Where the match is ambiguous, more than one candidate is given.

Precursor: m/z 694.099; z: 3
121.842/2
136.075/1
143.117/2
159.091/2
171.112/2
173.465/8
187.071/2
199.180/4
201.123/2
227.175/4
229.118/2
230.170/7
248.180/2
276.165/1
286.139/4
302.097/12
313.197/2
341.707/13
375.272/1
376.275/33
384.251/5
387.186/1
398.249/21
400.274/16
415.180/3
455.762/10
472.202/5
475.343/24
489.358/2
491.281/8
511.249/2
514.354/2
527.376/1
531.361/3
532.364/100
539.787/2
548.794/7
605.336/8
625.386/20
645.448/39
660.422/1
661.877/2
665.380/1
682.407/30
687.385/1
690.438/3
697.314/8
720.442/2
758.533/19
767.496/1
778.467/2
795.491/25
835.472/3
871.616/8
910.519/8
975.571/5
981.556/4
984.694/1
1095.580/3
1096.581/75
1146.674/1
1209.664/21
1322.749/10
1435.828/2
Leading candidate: (tmt)-GLPQGIDADILLLGVK(tmt)
Probability: 0.99
Chemical formula: C90[13C]8H168N20[15N]2O26; Theoretical neutral mass: 2079.2709 Da; Explained intensity: 78%; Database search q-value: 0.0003; Protein match: MYND-type domain-containing protein (CTHT_0018760, G0S2W8); Organism: Chaetomium thermophilum; Observed mass: 2079.275 Da; Residues the ladder does not order: G1-L2, P3-Q4
Peak identities: 143.117 internal GI-CO, 171.112 internal GI, 187.071 internal DA, 199.180 internal IL-CO, 201.123 internal ID-CO, 227.175 internal IL, 229.118 internal ID, 230.170 cleaved tag, 286.139 internal GID, 302.097 internal DAD, 376.275 y1+, 400.274 b2+, 415.180 internal IDAD, 475.343 y2+, 511.249 internal PQGID, 514.354 y3-H2O+, 532.364 y3+, 625.386 b4+, 645.448 y4+, 665.380 b5-NH3+, 682.407 b5+, 758.533 y5+, 767.496 a6+, 778.467 b6-NH3+, 795.491 b6+, 871.616 y6+, 910.519 b7+, 981.556 b8+, 984.694 y7+, 1096.581 b9+, 1209.664 b10+, 1322.749 b11+, 1435.828 b12+

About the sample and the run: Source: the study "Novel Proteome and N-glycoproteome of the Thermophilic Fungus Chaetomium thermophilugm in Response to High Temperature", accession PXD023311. This sample is of Thermochaetoides thermophila origin. Conditions of this sample: strain: CGMCC 3.17990; material: mycelium; medium: CCM medium; time: 3 days growth; temperature: 30, 50 and 55 °C mixed in one TMT set; fraction: 13. The protease used was trypsin. Mass spectrometer: Q Exactive Plus. Fragmentation method: HCD.